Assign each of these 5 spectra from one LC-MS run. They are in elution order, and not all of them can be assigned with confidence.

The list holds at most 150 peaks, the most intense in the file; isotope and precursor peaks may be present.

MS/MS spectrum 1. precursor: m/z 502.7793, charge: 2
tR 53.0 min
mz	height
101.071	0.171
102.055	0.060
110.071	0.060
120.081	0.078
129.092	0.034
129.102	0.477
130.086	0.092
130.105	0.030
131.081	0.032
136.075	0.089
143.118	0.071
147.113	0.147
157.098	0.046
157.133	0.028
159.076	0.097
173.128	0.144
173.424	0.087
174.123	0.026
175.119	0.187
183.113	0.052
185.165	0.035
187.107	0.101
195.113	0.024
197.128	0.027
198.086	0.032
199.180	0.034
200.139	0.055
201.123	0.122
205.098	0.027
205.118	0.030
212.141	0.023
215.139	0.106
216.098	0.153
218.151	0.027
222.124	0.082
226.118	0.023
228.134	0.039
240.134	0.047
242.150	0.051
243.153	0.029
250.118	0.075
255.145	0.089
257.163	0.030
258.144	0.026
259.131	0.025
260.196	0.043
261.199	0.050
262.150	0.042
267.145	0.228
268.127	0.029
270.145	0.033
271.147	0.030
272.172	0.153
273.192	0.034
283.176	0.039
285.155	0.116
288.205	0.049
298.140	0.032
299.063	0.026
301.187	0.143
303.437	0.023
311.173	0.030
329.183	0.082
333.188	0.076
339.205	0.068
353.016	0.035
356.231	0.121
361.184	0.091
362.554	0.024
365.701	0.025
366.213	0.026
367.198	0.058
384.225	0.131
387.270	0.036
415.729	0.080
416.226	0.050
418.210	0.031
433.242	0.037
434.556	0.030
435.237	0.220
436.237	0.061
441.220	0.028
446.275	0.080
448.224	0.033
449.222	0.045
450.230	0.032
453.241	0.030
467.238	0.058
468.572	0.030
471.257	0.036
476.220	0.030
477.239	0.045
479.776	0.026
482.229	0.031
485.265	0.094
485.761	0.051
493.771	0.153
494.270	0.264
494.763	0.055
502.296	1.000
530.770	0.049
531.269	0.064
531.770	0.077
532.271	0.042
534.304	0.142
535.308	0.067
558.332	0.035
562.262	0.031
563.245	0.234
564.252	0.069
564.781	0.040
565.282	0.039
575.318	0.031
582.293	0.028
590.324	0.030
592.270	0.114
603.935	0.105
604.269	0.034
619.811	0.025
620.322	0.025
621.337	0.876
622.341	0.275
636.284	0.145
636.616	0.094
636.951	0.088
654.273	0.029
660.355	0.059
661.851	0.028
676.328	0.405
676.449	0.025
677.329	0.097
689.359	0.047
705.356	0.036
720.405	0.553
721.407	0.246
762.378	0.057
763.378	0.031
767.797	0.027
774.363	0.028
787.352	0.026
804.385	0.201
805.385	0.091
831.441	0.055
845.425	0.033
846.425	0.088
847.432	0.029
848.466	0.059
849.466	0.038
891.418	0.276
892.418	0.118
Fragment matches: 175.119 -> y1, 272.172 -> y2, 435.237 -> y3, 534.304 -> y4, 621.337 -> y5, 311.173 -> y5²⁺, 720.405 -> y6, 848.466 -> y7, 157.098 -> b1, 285.155 -> b2, 384.225 -> b3, 471.257 -> b4, 367.198 -> b6²⁺, 415.729 -> b7²⁺, 255.145 -> y2-NH3, 418.210 -> y3-NH3, 831.441 -> y7-NH3, 267.145 -> b2-H2O, 268.127 -> b2-NH3, 366.213 -> b3-H2O, 453.241 -> b4-H2O, 129.102 -> a1, 257.163 -> a2, 356.231 -> a3, 493.771 -> precursor-H2O²⁺, 494.270 -> precursor-NH3²⁺, 187.107 -> int VS, 200.139 -> int QV-CO, 228.134 -> int QV, 101.071 -> imm(Q), 136.075 -> imm(Y), 130.105 -> a1+i, 436.237 -> y3+i, 535.308 -> y4+i, 622.341 -> y5+i, 721.407 -> y6+i, 849.466 -> y7+i
Putative peptide: [Formyl]-KQVSVYPR
Probability correct: 70%
Other contenders: K[Formyl]QVSVYPR - 15%

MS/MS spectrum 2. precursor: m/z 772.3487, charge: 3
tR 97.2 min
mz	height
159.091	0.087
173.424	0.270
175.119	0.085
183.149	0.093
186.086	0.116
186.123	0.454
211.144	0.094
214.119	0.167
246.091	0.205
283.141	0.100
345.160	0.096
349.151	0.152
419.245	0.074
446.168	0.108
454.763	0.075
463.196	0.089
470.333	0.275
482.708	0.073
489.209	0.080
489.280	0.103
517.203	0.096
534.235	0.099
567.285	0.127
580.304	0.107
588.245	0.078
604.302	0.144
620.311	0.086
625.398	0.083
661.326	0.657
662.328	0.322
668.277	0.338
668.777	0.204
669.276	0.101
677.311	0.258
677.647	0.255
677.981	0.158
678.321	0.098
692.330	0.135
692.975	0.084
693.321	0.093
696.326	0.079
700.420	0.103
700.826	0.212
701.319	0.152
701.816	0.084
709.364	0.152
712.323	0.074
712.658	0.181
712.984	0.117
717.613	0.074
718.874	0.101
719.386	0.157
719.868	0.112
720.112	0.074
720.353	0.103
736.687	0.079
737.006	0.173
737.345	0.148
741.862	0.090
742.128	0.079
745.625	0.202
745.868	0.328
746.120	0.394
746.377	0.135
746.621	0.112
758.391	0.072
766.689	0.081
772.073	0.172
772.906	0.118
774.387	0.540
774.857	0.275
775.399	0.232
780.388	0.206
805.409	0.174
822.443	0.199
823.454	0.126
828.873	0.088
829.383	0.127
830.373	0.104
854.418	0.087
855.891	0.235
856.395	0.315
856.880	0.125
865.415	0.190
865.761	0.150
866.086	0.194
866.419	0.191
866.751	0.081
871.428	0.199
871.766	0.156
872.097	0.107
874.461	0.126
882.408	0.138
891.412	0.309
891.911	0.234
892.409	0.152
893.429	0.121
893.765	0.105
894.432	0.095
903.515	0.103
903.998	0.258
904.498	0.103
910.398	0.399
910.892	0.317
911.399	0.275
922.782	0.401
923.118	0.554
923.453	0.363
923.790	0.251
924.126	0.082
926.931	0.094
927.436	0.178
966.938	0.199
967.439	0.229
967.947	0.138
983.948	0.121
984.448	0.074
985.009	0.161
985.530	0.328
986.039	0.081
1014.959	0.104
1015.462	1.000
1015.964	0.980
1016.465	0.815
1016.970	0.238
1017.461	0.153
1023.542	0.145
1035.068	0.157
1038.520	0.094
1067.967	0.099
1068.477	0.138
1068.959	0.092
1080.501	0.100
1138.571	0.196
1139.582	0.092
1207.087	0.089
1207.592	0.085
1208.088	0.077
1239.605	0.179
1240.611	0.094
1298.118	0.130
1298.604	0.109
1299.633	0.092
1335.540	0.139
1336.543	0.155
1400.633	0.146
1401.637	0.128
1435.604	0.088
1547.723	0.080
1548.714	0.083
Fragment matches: 470.333 -> y4, 700.420 -> y6, 419.245 -> y7²⁺, 454.763 -> y8²⁺, 1023.542 -> y9, 1138.571 -> y10, 1239.605 -> y11, 620.311 -> y11²⁺, 1400.633 -> y12, 700.826 -> y12²⁺, 1547.723 -> y13, 855.891 -> y14²⁺, 891.412 -> y15²⁺, 926.931 -> y16²⁺, 983.948 -> y17²⁺, 349.151 -> b3, 463.196 -> b4, 534.235 -> b5, 882.408 -> y15-H2O²⁺, 1067.967 -> y19-NH3²⁺, 446.168 -> b4-NH3, 517.203 -> b5-NH3, 588.245 -> b6-NH3, 856.395 -> y14²⁺+i, 891.911 -> y15²⁺+i, 892.409 -> y15²⁺+2i, 927.436 -> y16²⁺+i, 984.448 -> y17²⁺+i, 1068.477 -> y19-NH3²⁺+i, 1139.582 -> y10+i, 1240.611 -> y11+i, 1401.637 -> y12+i, 1548.714 -> y13+i
Putative peptide: YGQNAAYFC[+58.0055]TN[+0.9840]DAHTEPLLK
Probability correct: 90%

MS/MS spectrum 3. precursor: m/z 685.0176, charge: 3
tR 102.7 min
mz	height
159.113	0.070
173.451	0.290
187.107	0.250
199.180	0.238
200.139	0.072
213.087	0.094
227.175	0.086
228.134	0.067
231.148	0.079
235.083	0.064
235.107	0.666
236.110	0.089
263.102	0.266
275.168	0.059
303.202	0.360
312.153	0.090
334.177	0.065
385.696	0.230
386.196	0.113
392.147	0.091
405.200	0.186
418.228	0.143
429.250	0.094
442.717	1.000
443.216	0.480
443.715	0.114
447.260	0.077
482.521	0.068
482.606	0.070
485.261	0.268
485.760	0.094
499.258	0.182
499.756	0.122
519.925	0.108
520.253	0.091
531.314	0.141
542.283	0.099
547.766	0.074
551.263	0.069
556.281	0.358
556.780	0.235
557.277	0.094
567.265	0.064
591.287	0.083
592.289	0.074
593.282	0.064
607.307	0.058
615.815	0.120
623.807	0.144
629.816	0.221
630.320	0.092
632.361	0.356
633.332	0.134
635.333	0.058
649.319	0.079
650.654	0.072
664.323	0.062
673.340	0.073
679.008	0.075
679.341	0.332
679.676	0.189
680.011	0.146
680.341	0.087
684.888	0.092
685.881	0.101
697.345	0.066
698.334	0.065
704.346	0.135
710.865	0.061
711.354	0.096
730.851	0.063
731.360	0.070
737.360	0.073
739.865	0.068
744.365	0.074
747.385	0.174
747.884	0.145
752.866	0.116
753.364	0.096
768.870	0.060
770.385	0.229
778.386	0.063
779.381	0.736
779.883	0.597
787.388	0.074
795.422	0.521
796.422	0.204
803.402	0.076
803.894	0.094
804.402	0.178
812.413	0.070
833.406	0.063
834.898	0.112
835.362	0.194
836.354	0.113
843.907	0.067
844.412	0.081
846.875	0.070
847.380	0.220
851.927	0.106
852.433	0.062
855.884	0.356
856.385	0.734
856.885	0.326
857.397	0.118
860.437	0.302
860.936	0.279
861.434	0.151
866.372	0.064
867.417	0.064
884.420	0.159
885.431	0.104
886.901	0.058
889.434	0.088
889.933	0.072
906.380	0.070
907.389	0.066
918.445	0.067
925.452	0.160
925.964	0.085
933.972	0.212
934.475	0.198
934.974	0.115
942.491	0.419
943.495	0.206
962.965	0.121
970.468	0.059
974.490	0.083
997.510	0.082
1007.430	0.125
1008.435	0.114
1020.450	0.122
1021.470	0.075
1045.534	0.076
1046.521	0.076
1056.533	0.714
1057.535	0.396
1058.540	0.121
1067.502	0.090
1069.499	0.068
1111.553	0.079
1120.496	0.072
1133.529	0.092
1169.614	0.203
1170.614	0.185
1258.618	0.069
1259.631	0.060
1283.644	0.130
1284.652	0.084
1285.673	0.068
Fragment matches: 303.202 -> y3, 418.228 -> y4, 531.314 -> y5, 632.361 -> y6, 795.422 -> y7, 942.491 -> y8, 1056.533 -> y9, 1169.614 -> y10, 710.865 -> y12²⁺, 803.894 -> y14²⁺, 860.437 -> y15²⁺, 933.972 -> y16²⁺, 334.177 -> b2, 447.260 -> b3, 633.332 -> b5, 770.385 -> b6, 385.696 -> b6²⁺, 884.420 -> b7, 442.717 -> b7²⁺, 997.510 -> b8, 499.258 -> b8²⁺, 1111.553 -> b9, 556.281 -> b9²⁺, 1258.618 -> b10, 629.816 -> b10²⁺, 711.354 -> b11²⁺, 778.386 -> y7-NH3, 851.927 -> y15-NH3²⁺, 429.250 -> b3-H2O, 547.766 -> b9-NH3²⁺, 752.866 -> b12-H2O²⁺, 867.417 -> b14-NH3²⁺, 159.113 -> a1, 679.008 -> precursor-H2O³⁺, 679.341 -> precursor-NH3³⁺, 200.139 -> int NI-CO, 228.134 -> int NI, 386.196 -> b6²⁺+i, 443.216 -> b7²⁺+i, 443.715 -> b7²⁺+2i, 499.756 -> b8²⁺+i, 556.780 -> b9²⁺+i, 557.277 -> b9²⁺+2i, 630.320 -> b10²⁺+i, 679.676 -> precursor-NH3³⁺+i, 680.011 -> precursor-NH3³⁺+2i, 680.341 -> precursor-NH3³⁺+3i, 753.364 -> b12-H2O²⁺+i, 796.422 -> y7+i, 804.402 -> y14²⁺+i, 852.433 -> y15-NH3²⁺+i, 860.936 -> y15²⁺+i, 861.434 -> y15²⁺+2i, 885.431 -> b7+i, 934.475 -> y16²⁺+i, 934.974 -> y16²⁺+2i, 943.495 -> y8+i, 1057.535 -> y9+i, 1058.540 -> y9+2i, 1170.614 -> y10+i, 1259.631 -> b10+i
Putative peptide: K[Carboxymethyl]FIADHNINFYTIDGVK
Probability correct: 75%

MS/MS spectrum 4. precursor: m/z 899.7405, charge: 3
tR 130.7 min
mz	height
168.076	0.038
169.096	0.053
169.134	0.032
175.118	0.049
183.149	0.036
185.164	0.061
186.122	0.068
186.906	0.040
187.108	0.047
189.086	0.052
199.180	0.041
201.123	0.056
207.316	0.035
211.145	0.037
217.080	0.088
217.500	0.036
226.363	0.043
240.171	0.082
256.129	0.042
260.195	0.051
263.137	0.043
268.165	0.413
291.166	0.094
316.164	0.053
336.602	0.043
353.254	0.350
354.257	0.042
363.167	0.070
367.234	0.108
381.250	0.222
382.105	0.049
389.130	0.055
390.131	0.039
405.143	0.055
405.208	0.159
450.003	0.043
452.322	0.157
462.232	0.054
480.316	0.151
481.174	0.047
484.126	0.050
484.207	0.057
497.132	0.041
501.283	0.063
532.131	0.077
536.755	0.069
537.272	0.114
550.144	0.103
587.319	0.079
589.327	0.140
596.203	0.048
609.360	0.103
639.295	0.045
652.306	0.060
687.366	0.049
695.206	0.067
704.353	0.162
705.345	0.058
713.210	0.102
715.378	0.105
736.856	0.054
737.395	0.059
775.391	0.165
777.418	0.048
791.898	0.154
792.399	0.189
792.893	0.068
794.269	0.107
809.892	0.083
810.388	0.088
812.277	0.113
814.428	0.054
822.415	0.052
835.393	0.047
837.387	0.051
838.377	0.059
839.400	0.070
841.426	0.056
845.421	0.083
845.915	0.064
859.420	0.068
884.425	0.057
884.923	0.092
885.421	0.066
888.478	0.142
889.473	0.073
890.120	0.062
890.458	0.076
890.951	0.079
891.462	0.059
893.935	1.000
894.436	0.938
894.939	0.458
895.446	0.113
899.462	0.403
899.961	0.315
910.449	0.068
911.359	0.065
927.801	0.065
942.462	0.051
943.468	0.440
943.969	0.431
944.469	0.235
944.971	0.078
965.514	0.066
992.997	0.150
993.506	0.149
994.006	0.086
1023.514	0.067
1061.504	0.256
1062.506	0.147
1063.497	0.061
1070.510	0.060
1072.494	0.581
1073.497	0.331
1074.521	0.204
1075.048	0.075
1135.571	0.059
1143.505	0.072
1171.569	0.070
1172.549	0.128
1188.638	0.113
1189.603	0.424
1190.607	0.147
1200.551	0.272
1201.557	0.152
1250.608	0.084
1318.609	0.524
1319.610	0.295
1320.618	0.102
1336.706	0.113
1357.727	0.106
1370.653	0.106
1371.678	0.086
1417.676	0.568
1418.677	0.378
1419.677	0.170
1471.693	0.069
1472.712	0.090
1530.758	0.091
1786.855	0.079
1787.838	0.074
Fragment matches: 175.118 -> y1, 537.272 -> y4, 652.306 -> y5, 838.377 -> y6, 1072.494 -> y8, 536.755 -> y8²⁺, 1200.551 -> y10, 1370.653 -> y12, 1471.693 -> y13, 809.892 -> y14²⁺, 845.421 -> y15²⁺, 1786.855 -> y16, 893.935 -> y16²⁺, 943.468 -> y17²⁺, 992.997 -> y18²⁺, 1074.521 -> y19²⁺, 217.080 -> b2, 389.130 -> b4, 550.144 -> b5, 713.210 -> b6, 812.277 -> b7, 911.359 -> b8, 884.923 -> y16-H2O²⁺, 532.131 -> b5-H2O, 695.206 -> b6-H2O, 794.269 -> b7-H2O, 189.086 -> a2, 268.165 -> int VPA, 316.164 -> int PAF, 363.167 -> int QYA, 367.234 -> int VVPA, 382.105 -> int GC[+58.0055]Y, 481.174 -> int GC[+58.0055]YV, 497.132 -> int N[+0.9840]GC[+58.0055]Y, 587.319 -> int PAFTGL, 810.388 -> y14²⁺+i, 885.421 -> y16-H2O²⁺+i, 894.436 -> y16²⁺+i, 894.939 -> y16²⁺+2i, 895.446 -> y16²⁺+3i, 943.969 -> y17²⁺+i, 944.469 -> y17²⁺+2i, 944.971 -> y17²⁺+3i, 993.506 -> y18²⁺+i, 994.006 -> y18²⁺+2i, 1073.497 -> y8+i, 1201.557 -> y10+i
Putative peptide: DTN[+0.9840]GC[+58.0055]YVVPAFTGLGAPHWDQYAR
Probability correct: 85%

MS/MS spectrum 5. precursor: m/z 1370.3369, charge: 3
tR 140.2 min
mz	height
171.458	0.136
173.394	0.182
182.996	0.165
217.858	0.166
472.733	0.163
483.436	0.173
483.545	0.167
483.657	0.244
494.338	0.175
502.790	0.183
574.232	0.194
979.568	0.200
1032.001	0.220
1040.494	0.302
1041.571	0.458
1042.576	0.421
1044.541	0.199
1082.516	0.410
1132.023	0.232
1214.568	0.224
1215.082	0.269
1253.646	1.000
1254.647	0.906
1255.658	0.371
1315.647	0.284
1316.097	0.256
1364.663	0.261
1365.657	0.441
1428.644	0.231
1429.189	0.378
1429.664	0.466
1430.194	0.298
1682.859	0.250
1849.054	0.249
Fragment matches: 1041.571 -> y11, 1253.646 -> y13, 1682.859 -> y17, 574.232 -> b5, 1040.494 -> b18²⁺, 1364.663 -> b24²⁺, 1032.001 -> b18-NH3²⁺, 1082.516 -> b19-NH3²⁺, 1132.023 -> b20-NH3²⁺, 1042.576 -> y11+i, 1254.647 -> y13+i, 1255.658 -> y13+2i
Putative peptide: N[Deamidated]GYTHVITDRLNEMGLTYTVFSDVQPDPTLANAQAGAK
Probability correct: 45%

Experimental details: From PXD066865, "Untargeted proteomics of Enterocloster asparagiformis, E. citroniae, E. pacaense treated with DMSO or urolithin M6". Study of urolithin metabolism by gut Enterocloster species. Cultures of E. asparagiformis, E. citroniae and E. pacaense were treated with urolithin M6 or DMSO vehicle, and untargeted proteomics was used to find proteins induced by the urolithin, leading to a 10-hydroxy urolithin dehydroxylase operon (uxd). Conditions of this sample: material: cell lysate; treatment: vehicle (DMSO); time: 4 h. Protease used: trypsin. Instrument = Orbitrap Fusion.